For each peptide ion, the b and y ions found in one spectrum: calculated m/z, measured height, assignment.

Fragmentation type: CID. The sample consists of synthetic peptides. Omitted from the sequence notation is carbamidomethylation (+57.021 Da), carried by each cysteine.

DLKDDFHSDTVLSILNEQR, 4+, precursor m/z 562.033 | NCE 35
- 175.119, 0.01 (y1)
- 179.110, 0.01 (b3++)
- 216.614, 0.01 (y3++)
- 229.118, 0.01 (b2)
- 236.624, 0.01 (b4++)
- 273.635, 0.04 (y4++)
- 291.136, 0.01 (b7+++)
- 294.137, 0.01 (b5++)
- 303.178, 0.08 (y2)
- 320.147, 0.01 (b8+++)
- 330.177, 0.15 (y5++)
- 357.213, 0.01 (b3)
- 358.489, 0.01 (b9+++)
- 386.719, 0.06 (y6++)
- 392.172, 0.01 (b10+++)
- 425.195, 0.01 (b11+++)
- 430.235, 0.05 (y7++)
- 432.220, 0.13 (y3)
- 436.201, 0.01 (b7++)
- 472.240, 0.01 (b4)
- 479.717, 0.01 (b8++)
- 491.900, 0.16 (b13+++)
- 504.599, 0.01 (y13+++)
- 529.595, 0.25 (b14+++)
- 536.311, 0.01 (y9++)
- 537.230, 0.01 (b9++)
- 546.263, 0.76 (y4)
- 553.621, 0.12 (y14+++)
- 586.835, 0.01 (y10++)
- 587.267, 0.05 (b5)
- 587.754, 0.05 (b10++)
- 591.964, 0.01 (y15+++)
- 630.306, 0.01 (y16+++)
- 637.288, 0.19 (b11++)
- 644.349, 0.02 (y11++)
- 648.318, 0.16 (b17+++)
- 659.347, 0.36 (y5)
- 673.004, 0.01 (y17+++)
- 687.865, 0.01 (y12++)
- 691.004, 0.03 (b18+++)
- 693.830, 0.15 (b12++)
- 710.699, 0.01 (y18+++)
- 734.336, 0.01 (b6)
- 737.346, 0.69 (b13++)
- 756.394, 0.02 (y13++)
- 772.431, 0.03 (y6)
- 793.888, 1.00 (b14++)
- 850.430, 0.15 (b15++)
- 859.463, 0.03 (y7)
- 871.394, 0.01 (b7)
- 887.442, 0.01 (y15++)
- 907.452, 0.02 (b16++)
- 958.427, 0.01 (b8)
- 971.973, 0.01 (b17++)
- 972.547, 0.01 (y8)
- 1065.545, 0.01 (y18++)
- 1071.616, 0.01 (y9)
- 1073.453, 0.01 (b9)
- 1174.501, 0.01 (b10)
- 1273.570, 0.01 (b11)
- 1386.654, 0.01 (b12)

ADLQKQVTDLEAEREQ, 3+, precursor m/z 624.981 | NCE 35
- 187.071, 0.01 (b2)
- 276.119, 0.02 (y2)
- 278.658, 0.01 (b5++)
- 281.135, 0.01 (y4++)
- 300.155, 0.01 (b3)
- 316.654, 0.02 (y5++)
- 342.687, 0.01 (b6++)
- 381.175, 0.02 (y6++)
- 392.222, 0.01 (b7++)
- 428.214, 0.04 (b4)
- 432.220, 0.14 (y3)
- 437.717, 0.03 (y7++)
- 442.745, 0.03 (b8++)
- 495.230, 0.02 (y8++)
- 500.259, 0.12 (b9++)
- 545.754, 0.04 (y9++)
- 556.309, 0.02 (b5)
- 556.801, 0.22 (b10++)
- 561.263, 0.26 (y4)
- 595.288, 0.02 (y10++)
- 632.300, 0.35 (y5)
- 656.841, 0.40 (b12++)
- 659.318, 0.01 (y11++)
- 684.367, 0.02 (b6)
- 721.362, 0.25 (b13++)
- 723.365, 0.03 (y12++)
- 761.342, 0.21 (y6)
- 783.436, 0.08 (b7)
- 787.394, 0.02 (y13++)
- 799.413, 0.61 (b14++)
- 843.936, 0.02 (y14++)
- 863.934, 1.00 (b15++)
- 874.427, 0.03 (y7)
- 884.484, 0.05 (b8)
- 901.450, 0.01 (y15++)
- 989.453, 0.03 (y8)
- 999.511, 0.07 (b9)
- 1090.501, 0.01 (y9)
- 1112.595, 0.03 (b10)
- 1189.570, 0.01 (y10)
- 1241.637, 0.01 (b11)
- 1312.674, 0.01 (b12)
- 1317.628, 0.01 (y11)
- 1441.717, 0.01 (b13)
- 1445.723, 0.01 (y12)

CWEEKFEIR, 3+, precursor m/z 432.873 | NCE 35
- 175.119, 0.16 (y1)
- 209.126, 0.01 (y3++)
- 282.661, 0.32 (y4++)
- 288.203, 0.49 (y2)
- 346.708, 0.54 (y5++)
- 347.117, 0.54 (b2)
- 411.229, 0.77 (y6++)
- 417.246, 0.59 (y3)
- 440.687, 0.03 (b6++)
- 475.751, 1.00 (y7++)
- 476.160, 1.00 (b3)
- 505.208, 0.16 (b7++)
- 561.750, 0.03 (b8++)
- 564.314, 0.47 (y4)
- 568.790, 0.43 (y8++)
- 605.202, 0.26 (b4)
- 692.409, 0.03 (y5)
- 733.297, 0.11 (b5)
- 821.452, 0.01 (y6)
- 880.366, 0.01 (b6)

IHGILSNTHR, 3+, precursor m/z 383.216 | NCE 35
- 126.079, 0.01 (b2++)
- 156.593, 0.01 (y2++)
- 175.119, 0.03 (y1)
- 207.116, 0.03 (y3++)
- 211.132, 0.01 (b4++)
- 251.150, 0.41 (b2)
- 264.138, 0.03 (y4++)
- 267.674, 0.01 (b5++)
- 307.654, 0.08 (y5++)
- 308.172, 0.08 (b3)
- 311.190, 0.02 (b6++)
- 312.178, 0.09 (y2)
- 364.196, 0.10 (y6++)
- 368.211, 0.02 (b7++)
- 413.226, 0.10 (y3)
- 418.735, 0.03 (b8++)
- 421.256, 0.05 (b4)
- 449.249, 1.00 (y8++)
- 487.264, 0.02 (b9++)
- 517.778, 0.16 (y9++)
- 527.268, 0.06 (y4)
- 534.340, 0.06 (b5)
- 614.300, 0.07 (y5)
- 621.372, 0.01 (b6)
- 727.385, 0.03 (y6)
- 735.415, 0.02 (b7)
- 836.462, 0.01 (b8)
- 840.469, 0.01 (y7)
- 897.490, 0.01 (y8)

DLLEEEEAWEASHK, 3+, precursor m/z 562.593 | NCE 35
- 186.106, 0.01 (y3++)
- 229.118, 0.07 (b2)
- 284.172, 0.01 (y2)
- 286.145, 0.01 (y5++)
- 342.202, 0.02 (b3)
- 371.204, 0.01 (y3)
- 379.185, 0.01 (y6++)
- 414.704, 0.01 (y7++)
- 442.241, 0.01 (y4)
- 471.245, 0.01 (b4)
- 479.225, 0.01 (y8++)
- 543.746, 0.01 (y9++)
- 571.283, 0.01 (y5)
- 600.288, 0.01 (b5)
- 608.267, 0.08 (y10++)
- 672.789, 0.36 (y11++)
- 729.330, 1.00 (b6)
- 729.331, 1.00 (y12++)
- 757.363, 0.01 (y6)
- 770.334, 0.01 (b13++)
- 785.873, 0.01 (y13++)
- 828.400, 0.01 (y7)
- 858.373, 0.01 (b7)
- 929.410, 0.01 (b8)
- 957.442, 0.01 (y8)
- 1086.485, 0.01 (y9)
- 1215.528, 0.01 (y10)
- 1315.569, 0.01 (b11)

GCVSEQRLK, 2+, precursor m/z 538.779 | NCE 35
- 218.059, 0.26 (b2)
- 260.197, 0.05 (y2)
- 317.128, 0.08 (b3)
- 337.203, 0.03 (y5++)
- 380.719, 0.12 (y6++)
- 404.160, 0.09 (b4)
- 409.185, 0.02 (b7++)
- 416.298, 0.17 (y3)
- 430.253, 0.31 (y7++)
- 465.727, 0.05 (b8++)
- 510.269, 0.30 (y8++)
- 533.202, 0.03 (b5)
- 544.357, 0.18 (y4)
- 661.261, 0.03 (b6)
- 673.399, 0.29 (y5)
- 760.431, 1.00 (y6)
- 817.362, 0.13 (b7)
- 859.500, 0.31 (y7)
- 930.446, 0.22 (b8)

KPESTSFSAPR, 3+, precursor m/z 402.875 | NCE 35
- 172.108, 0.01 (y3++)
- 175.119, 0.02 (y1)
- 215.624, 0.20 (y4++)
- 226.155, 0.01 (b2)
- 272.142, 0.35 (b5++)
- 272.172, 0.35 (y2)
- 289.158, 0.68 (y5++)
- 315.658, 0.08 (b6++)
- 332.674, 0.04 (y6++)
- 343.209, 0.31 (y3)
- 355.198, 0.01 (b3)
- 389.193, 0.32 (b7++)
- 430.241, 1.00 (y4)
- 432.709, 0.29 (b8++)
- 442.230, 0.01 (b4)
- 468.227, 0.14 (b9++)
- 491.235, 0.01 (y9++)
- 516.753, 0.01 (b10++)
- 539.762, 0.01 (y10++)
- 543.277, 0.08 (b5)
- 577.309, 0.15 (y5)
- 630.309, 0.45 (b6)
- 664.341, 0.01 (y6)
- 765.389, 0.01 (y7)
- 777.378, 0.12 (b7)
- 864.410, 0.01 (b8)
- 935.447, 0.01 (b9)

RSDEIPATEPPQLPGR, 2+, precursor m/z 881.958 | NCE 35
- 329.193, 0.03 (y3)
- 359.167, 0.18 (b3)
- 442.277, 0.02 (y4)
- 488.210, 0.15 (b4)
- 500.241, 0.01 (b9++)
- 533.288, 0.01 (y10++)
- 548.767, 0.01 (b10++)
- 570.336, 0.01 (y5)
- 581.814, 0.01 (y11++)
- 597.293, 0.01 (b11++)
- 601.294, 0.10 (b5)
- 638.356, 0.01 (y12++)
- 661.323, 0.01 (b12++)
- 667.389, 0.01 (y6)
- 698.347, 0.01 (b6)
- 717.865, 0.01 (b13++)
- 760.391, 0.01 (y14++)
- 764.441, 1.00 (y7)
- 766.391, 0.02 (b14++)
- 769.384, 0.02 (b7)
- 870.432, 0.04 (b8)
- 893.484, 0.01 (y8)
- 994.532, 0.02 (y9)
- 999.474, 0.70 (b9)
- 1065.569, 0.01 (y10)
- 1096.527, 0.01 (b10)
- 1162.621, 0.23 (y11)
- 1193.580, 0.01 (b11)
- 1275.706, 0.14 (y12)
- 1321.638, 0.05 (b12)
- 1404.748, 0.22 (y13)
- 1434.722, 0.07 (b13)
- 1519.775, 0.02 (y14)
- 1531.775, 0.01 (b14)
- 1588.797, 0.02 (b15)
- 1606.807, 0.04 (y15)

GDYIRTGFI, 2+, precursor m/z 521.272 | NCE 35
- 173.056, 0.04 (b2)
- 279.170, 0.21 (y2)
- 297.174, 0.01 (y5++)
- 303.156, 0.01 (b5++)
- 336.119, 0.59 (b3)
- 336.192, 0.59 (y3)
- 382.190, 0.01 (b7++)
- 435.248, 0.62 (y7++)
- 437.239, 0.27 (y4)
- 449.203, 0.17 (b4)
- 455.725, 1.00 (b8++)
- 492.761, 0.04 (y8++)
- 593.341, 0.39 (y5)
- 605.304, 0.31 (b5)
- 706.352, 0.29 (b6)
- 706.425, 0.29 (y6)
- 763.373, 0.13 (b7)
- 869.488, 0.08 (y7)
- 910.442, 0.48 (b8)
- 984.515, 0.01 (y8)

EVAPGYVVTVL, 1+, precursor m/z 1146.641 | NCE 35
- 397.208, 0.01 (b4)
- 431.286, 0.01 (y4)
- 454.230, 0.01 (b5)
- 530.355, 0.01 (y5)
- 617.293, 0.06 (b6)
- 693.418, 0.01 (y6)
- 716.361, 0.17 (b7)
- 815.430, 0.17 (b8)
- 847.492, 0.37 (y8)
- 916.477, 0.20 (b9)
- 918.529, 0.12 (y9)
- 1015.546, 1.00 (b10)
- 1017.598, 0.01 (y10)

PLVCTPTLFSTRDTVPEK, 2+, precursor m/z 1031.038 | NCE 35
- 310.213, 0.05 (b3)
- 373.208, 1.00 (y3)
- 470.243, 0.09 (b4)
- 472.277, 0.07 (y4)
- 571.291, 0.12 (b5)
- 573.324, 0.30 (y5)
- 590.304, 0.04 (y10++)
- 668.344, 0.05 (b6)
- 687.366, 0.07 (b12++)
- 688.351, 0.10 (y6)
- 697.370, 0.02 (y12++)
- 769.391, 0.08 (b7)
- 795.403, 0.09 (b14++)
- 796.420, 0.22 (y14++)
- 844.452, 0.18 (y7)
- 876.435, 0.43 (y15++)
- 882.475, 0.16 (b8)
- 893.464, 0.06 (b16++)
- 925.969, 0.08 (y16++)
- 945.500, 0.20 (y8)
- 982.512, 0.21 (y17++)
- 1116.576, 0.04 (b10)
- 1179.600, 0.28 (y10)
- 1217.623, 0.02 (b11)
- 1292.684, 0.07 (y11)
- 1393.732, 0.04 (y12)
- 1488.752, 0.27 (b13)
- 1490.785, 0.72 (y13)
- 1589.799, 0.06 (b14)
- 1591.833, 0.18 (y14)
- 1688.868, 0.55 (b15)
- 1751.863, 0.02 (y15)

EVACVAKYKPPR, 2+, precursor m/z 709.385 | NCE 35
- 229.118, 0.02 (b2)
- 272.172, 0.04 (y2)
- 300.155, 0.05 (b3)
- 369.224, 1.00 (y3)
- 394.742, 0.01 (y6++)
- 430.261, 0.04 (y7++)
- 460.186, 0.10 (b4)
- 461.229, 0.03 (b8++)
- 479.795, 0.04 (y8++)
- 497.319, 0.41 (y4)
- 525.276, 0.01 (b9++)
- 559.254, 0.30 (b5)
- 559.811, 0.30 (y9++)
- 573.802, 0.03 (b10++)
- 595.329, 0.40 (y10++)
- 622.329, 0.03 (b11++)
- 630.292, 0.10 (b6)
- 644.863, 0.23 (y11++)
- 660.383, 0.67 (y5)
- 758.387, 0.06 (b7)
- 788.478, 0.38 (y6)
- 859.515, 0.72 (y7)
- 921.450, 0.39 (b8)
- 958.583, 0.25 (y8)
- 1049.545, 0.46 (b9)
- 1118.614, 0.10 (y9)
- 1146.598, 0.02 (b10)
- 1189.651, 0.10 (y10)
- 1243.650, 0.05 (b11)
- 1288.719, 0.01 (y11)